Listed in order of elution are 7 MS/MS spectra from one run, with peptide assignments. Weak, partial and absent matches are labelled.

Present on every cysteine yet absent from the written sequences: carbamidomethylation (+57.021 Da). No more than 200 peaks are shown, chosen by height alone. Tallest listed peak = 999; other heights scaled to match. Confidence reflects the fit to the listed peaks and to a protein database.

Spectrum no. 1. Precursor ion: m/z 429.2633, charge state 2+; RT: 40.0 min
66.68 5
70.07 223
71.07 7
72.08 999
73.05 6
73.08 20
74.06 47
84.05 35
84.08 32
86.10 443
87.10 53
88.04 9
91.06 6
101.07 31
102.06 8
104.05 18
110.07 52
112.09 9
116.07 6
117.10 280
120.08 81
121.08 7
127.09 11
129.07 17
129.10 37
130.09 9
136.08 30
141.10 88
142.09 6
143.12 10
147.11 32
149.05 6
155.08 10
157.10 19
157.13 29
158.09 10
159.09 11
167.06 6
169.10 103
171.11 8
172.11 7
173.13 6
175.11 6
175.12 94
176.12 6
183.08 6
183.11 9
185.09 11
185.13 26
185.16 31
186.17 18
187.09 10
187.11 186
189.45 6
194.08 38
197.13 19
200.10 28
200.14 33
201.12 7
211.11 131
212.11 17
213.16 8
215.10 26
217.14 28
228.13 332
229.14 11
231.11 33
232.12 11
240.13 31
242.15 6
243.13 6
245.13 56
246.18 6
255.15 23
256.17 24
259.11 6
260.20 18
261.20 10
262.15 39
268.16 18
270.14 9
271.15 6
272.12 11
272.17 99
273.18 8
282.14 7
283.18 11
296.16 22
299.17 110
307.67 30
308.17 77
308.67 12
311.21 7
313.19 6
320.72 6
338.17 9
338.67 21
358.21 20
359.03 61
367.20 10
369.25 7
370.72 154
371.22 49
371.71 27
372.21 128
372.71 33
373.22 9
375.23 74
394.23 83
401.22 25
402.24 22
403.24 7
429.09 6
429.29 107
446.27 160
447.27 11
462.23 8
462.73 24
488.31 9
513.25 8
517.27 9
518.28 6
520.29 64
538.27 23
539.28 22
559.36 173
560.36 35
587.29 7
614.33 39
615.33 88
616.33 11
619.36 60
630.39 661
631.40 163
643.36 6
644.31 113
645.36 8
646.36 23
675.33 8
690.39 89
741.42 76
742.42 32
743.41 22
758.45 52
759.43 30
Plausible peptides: none found

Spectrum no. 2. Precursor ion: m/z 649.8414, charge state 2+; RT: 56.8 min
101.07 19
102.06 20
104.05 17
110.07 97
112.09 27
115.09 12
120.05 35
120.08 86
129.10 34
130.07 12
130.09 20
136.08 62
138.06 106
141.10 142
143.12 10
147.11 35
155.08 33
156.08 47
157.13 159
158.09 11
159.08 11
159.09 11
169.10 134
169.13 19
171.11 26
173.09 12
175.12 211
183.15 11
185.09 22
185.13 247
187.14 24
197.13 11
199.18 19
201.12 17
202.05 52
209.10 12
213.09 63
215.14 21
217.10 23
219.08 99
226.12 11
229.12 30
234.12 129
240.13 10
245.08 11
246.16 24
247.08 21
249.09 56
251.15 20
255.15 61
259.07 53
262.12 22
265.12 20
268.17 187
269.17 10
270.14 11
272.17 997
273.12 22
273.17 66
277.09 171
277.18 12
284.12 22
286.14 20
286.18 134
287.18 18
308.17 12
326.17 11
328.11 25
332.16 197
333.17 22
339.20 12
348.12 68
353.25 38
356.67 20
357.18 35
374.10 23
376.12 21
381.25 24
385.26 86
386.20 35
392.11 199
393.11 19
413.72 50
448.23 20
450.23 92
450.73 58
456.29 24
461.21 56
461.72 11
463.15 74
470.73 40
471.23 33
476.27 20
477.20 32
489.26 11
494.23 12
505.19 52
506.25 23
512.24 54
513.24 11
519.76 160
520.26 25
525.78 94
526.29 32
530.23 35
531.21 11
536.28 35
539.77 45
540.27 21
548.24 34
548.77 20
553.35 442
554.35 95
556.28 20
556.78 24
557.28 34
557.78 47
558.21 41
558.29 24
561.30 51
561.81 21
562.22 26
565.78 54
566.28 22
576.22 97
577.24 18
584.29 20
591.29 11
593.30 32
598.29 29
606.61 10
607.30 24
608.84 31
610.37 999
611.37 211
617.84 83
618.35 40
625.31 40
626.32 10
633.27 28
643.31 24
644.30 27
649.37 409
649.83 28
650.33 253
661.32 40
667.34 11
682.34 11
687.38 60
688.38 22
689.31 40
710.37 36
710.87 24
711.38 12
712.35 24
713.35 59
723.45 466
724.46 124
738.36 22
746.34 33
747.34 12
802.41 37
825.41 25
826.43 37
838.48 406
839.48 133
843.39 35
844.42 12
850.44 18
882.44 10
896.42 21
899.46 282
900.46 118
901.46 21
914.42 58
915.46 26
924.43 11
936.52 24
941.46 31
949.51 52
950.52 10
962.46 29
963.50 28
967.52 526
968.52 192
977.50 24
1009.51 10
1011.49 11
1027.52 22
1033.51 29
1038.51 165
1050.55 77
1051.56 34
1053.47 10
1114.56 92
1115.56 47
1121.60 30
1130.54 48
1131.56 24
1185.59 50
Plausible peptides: unidentified

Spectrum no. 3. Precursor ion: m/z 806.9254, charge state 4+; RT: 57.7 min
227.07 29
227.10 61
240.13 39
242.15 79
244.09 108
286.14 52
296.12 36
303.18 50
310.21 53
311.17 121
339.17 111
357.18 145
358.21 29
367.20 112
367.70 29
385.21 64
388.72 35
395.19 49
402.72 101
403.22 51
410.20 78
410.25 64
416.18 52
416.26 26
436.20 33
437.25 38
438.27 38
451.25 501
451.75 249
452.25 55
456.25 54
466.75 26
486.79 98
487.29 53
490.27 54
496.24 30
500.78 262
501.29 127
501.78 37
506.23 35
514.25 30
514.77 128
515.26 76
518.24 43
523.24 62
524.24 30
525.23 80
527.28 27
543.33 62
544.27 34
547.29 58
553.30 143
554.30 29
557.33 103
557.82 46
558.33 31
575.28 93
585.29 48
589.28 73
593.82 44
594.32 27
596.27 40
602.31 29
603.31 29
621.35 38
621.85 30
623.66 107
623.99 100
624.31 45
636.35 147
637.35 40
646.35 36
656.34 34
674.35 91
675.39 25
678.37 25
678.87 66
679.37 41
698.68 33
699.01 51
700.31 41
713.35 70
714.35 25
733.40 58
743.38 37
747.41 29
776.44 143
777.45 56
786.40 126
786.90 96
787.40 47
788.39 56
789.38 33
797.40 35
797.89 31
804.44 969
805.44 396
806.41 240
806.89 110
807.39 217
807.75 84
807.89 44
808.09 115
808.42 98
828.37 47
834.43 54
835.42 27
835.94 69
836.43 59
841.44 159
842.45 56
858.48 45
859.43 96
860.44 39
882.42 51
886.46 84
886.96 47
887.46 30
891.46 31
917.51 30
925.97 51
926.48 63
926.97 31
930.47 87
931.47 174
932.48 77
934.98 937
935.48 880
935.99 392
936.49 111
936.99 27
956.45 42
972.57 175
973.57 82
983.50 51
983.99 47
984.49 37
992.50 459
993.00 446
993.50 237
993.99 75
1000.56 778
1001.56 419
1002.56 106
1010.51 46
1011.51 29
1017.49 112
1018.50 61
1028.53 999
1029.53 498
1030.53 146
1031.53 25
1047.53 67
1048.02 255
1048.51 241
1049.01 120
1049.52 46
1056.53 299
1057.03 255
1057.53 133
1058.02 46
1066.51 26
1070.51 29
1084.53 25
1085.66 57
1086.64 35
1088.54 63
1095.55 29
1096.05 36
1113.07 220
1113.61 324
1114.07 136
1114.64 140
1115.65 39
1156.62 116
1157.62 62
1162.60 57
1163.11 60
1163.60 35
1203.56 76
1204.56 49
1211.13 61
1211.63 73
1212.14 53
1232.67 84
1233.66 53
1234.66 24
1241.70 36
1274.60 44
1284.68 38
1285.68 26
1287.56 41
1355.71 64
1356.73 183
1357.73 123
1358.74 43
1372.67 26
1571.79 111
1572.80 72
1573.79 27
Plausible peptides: unidentified

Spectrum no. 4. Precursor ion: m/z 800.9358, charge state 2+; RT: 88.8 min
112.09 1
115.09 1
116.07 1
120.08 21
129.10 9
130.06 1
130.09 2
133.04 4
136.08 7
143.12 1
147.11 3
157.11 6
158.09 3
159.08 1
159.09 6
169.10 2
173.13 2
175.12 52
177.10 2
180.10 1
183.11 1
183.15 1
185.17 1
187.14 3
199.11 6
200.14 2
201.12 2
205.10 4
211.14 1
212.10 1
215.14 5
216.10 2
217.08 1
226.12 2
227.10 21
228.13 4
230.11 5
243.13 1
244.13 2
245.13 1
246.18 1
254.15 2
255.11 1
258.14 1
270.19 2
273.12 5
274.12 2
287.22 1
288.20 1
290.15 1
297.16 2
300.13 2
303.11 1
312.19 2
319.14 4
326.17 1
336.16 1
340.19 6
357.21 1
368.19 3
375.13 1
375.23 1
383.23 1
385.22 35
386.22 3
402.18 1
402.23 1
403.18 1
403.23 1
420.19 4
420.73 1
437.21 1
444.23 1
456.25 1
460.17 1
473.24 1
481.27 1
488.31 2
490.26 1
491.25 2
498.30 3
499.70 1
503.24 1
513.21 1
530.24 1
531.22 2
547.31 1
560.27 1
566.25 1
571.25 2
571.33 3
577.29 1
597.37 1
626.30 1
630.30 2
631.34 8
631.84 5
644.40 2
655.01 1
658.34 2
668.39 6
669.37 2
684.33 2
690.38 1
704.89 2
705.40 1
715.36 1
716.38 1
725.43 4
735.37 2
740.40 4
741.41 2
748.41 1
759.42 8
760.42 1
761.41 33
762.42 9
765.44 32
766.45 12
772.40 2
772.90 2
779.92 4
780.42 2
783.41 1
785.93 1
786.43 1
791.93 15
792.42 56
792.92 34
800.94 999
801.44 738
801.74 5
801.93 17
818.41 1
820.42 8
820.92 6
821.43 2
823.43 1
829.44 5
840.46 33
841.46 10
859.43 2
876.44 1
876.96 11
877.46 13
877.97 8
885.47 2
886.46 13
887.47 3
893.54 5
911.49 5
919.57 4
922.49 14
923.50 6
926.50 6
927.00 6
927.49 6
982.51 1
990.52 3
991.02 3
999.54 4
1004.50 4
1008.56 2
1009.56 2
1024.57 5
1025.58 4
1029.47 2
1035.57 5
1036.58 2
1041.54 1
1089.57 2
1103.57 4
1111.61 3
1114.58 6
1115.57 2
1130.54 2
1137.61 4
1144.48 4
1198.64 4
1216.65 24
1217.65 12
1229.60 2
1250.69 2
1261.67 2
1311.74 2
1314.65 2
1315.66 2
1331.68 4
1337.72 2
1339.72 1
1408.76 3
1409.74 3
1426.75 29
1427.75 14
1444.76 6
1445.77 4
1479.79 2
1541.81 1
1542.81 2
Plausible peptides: no confident match
Part of the spectrum fits: FGNTQVLCAASLEDKPPPWLR/3 at m/z 800.41, with y1 175.12, b2 205.10, y2 288.20, b3 319.14, b4 420.19, y4 571.33, y5 668.39, y6 765.44, y7 893.54, y9 1137.61, y10 1250.69, y11 1337.72, y12 1408.76, y13 1479.79

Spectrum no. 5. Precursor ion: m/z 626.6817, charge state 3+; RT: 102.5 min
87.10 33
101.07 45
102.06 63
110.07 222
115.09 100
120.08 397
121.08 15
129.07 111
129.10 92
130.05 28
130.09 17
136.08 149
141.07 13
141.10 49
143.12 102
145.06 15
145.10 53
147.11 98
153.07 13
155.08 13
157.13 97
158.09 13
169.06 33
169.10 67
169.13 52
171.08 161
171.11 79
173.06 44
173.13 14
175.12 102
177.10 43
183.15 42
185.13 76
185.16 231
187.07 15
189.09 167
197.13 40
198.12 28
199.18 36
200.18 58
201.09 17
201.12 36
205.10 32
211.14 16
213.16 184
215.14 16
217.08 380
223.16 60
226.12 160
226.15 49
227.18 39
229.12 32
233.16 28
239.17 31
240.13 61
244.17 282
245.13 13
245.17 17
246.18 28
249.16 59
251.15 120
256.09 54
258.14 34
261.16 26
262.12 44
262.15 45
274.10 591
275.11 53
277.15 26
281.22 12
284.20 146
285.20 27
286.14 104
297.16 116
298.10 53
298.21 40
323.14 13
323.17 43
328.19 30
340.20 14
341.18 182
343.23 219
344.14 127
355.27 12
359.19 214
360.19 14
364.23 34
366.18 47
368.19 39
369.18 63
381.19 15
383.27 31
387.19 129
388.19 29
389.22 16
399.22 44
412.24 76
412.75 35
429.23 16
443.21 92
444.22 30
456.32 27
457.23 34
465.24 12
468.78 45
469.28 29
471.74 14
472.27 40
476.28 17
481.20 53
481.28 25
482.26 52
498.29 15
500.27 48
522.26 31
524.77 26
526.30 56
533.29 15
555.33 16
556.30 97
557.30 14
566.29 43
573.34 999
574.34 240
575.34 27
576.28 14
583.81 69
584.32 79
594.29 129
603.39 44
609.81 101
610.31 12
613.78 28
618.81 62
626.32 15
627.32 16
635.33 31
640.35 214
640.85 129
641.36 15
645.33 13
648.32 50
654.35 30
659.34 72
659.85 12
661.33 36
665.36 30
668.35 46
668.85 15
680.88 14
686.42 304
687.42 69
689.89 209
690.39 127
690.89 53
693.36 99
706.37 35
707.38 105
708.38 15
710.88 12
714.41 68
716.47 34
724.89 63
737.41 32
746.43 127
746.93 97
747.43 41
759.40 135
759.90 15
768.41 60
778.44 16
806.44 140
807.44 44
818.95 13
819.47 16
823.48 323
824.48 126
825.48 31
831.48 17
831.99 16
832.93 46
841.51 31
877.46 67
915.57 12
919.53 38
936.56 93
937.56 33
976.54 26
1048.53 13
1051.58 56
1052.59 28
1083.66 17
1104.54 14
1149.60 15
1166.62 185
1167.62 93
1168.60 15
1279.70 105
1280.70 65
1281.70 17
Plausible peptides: unassigned

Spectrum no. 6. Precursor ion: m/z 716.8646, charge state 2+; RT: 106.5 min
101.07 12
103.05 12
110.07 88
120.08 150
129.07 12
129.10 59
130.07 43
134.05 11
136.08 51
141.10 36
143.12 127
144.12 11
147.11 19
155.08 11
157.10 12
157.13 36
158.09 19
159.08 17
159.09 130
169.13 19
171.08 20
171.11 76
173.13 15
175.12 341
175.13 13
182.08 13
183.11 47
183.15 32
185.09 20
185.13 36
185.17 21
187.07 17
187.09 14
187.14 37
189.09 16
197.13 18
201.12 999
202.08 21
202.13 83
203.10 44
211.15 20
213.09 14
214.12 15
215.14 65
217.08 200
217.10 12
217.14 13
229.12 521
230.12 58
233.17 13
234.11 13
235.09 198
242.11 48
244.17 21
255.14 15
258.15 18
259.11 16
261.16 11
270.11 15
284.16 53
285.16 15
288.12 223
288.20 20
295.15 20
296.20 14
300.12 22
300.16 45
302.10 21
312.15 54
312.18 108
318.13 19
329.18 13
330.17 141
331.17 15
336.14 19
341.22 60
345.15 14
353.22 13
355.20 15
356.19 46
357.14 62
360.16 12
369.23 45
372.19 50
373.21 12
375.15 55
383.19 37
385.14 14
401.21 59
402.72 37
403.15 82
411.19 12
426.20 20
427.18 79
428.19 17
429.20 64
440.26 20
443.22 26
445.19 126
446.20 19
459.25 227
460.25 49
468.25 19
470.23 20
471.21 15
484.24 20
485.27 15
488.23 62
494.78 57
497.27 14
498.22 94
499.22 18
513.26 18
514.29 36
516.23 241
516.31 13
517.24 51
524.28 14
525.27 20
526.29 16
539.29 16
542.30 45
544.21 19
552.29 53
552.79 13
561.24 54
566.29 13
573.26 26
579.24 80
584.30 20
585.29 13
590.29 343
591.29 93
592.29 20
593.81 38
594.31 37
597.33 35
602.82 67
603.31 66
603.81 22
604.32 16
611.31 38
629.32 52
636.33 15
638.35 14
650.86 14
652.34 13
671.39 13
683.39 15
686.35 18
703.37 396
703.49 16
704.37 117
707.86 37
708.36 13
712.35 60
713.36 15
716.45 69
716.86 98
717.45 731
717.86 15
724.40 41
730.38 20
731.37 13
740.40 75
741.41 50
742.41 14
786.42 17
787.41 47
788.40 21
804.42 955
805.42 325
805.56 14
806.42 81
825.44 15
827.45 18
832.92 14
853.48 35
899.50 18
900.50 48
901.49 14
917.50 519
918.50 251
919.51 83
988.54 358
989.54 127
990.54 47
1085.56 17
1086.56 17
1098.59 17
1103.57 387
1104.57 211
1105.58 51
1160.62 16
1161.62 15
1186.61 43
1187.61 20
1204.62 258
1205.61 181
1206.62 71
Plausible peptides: no reliable match

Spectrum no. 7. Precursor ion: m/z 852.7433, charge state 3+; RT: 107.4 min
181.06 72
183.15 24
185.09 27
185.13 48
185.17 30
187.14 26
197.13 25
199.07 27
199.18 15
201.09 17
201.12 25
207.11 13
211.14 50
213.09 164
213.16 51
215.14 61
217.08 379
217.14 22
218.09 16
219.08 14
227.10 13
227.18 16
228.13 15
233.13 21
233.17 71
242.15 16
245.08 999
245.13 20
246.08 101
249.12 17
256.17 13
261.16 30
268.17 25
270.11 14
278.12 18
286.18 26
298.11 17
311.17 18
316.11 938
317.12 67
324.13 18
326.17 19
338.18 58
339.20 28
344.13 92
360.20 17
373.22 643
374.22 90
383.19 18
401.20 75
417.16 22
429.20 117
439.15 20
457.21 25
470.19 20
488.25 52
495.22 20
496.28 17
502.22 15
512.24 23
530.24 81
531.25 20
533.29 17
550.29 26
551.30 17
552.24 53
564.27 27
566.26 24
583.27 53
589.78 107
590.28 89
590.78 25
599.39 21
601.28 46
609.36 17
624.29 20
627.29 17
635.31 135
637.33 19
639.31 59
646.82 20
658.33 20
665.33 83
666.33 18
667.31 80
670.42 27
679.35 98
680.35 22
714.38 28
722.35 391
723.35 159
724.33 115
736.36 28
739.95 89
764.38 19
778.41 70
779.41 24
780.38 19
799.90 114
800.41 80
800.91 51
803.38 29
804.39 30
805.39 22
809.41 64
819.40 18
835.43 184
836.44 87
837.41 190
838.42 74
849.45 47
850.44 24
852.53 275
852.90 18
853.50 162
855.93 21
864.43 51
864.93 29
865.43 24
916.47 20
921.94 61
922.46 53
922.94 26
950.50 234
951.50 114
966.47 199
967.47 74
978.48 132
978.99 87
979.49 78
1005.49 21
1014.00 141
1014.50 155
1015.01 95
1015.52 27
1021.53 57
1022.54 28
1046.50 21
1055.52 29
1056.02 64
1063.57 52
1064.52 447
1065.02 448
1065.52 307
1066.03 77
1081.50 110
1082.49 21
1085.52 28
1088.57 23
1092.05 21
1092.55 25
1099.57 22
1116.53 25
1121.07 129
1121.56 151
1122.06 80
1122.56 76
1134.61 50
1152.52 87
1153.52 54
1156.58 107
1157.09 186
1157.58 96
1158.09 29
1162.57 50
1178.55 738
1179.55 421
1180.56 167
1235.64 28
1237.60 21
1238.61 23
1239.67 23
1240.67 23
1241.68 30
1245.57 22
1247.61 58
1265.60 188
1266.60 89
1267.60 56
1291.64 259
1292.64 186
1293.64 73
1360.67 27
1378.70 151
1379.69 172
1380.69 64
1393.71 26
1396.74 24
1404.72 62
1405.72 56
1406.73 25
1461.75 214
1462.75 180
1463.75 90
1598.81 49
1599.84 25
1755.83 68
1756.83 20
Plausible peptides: unassigned

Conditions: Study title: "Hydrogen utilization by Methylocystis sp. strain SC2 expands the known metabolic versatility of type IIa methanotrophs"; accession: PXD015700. Sample from Methylocystis hydrogenophila. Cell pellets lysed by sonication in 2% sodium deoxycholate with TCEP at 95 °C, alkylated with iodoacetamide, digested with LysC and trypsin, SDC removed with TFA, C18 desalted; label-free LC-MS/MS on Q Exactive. Experimental condition: strain: SC2; material: cells. For digestion, trypsin was used. Spectrometer: Q Exactive.